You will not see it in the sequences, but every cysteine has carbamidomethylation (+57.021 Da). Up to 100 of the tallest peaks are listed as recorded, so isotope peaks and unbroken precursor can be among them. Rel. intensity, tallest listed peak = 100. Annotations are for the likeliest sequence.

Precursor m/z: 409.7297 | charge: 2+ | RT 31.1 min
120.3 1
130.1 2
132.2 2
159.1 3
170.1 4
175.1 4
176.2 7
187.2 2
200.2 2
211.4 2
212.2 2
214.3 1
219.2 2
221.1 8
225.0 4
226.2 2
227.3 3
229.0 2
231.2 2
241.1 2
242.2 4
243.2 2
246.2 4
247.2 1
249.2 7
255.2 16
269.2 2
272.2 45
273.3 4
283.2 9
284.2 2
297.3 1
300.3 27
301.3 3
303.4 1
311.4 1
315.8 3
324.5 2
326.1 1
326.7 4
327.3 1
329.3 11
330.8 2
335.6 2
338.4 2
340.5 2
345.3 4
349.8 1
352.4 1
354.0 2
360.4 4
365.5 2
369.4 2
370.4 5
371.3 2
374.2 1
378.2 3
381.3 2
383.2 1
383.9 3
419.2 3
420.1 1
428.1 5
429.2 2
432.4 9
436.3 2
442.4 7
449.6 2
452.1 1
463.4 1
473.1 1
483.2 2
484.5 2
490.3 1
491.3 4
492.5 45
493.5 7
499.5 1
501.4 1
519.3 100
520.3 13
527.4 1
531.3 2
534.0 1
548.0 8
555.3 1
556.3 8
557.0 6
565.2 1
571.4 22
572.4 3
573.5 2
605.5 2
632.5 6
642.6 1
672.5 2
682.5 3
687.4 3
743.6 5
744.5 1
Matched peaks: y2+ +AR (246.2), y3+ +V (345.3), y4+ +S (432.4), y5+ +S (519.3), y6+ +I (632.5), b2+ +WI (300.3), b2-NH3+ (283.2), a2+ (272.2), y5+ M+1 (520.3)
Ranked matches:
1. WISSVAR 99%
Monoisotopic mass: 817.4446 Da; Error: +0.3 ppm; Cleavages seen: 5 of 6; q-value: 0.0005; Residues whose order the peaks leave open: A6-R7

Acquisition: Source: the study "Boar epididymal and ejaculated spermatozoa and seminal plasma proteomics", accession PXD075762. The origin of the sample is Sus scrofa domesticus. The study characterises the proteomes of boar epididymal spermatozoa, ejaculated spermatozoa and seminal plasma to identify seminal plasma proteins bound to ejaculated sperm. Pooled samples from several boars were separated by SDS-PAGE into 20 gel bands each, and each band was analysed by nanoLC-MS/MS, in technical triplicate for the sperm samples. Sample conditions: strain: Pietrain; material: ejaculated spermatozoa; health: mature fertile; fraction: gel band 3; extract: SDS extraction, SDS-PAGE in-gel tryptic digest. Peptides were generated by digestion with trypsin. The measurements used LTQ Orbitrap Velos as the mass spectrometer and CID for fragmentation. MS2 resolution: low (0.5 m/z tolerance).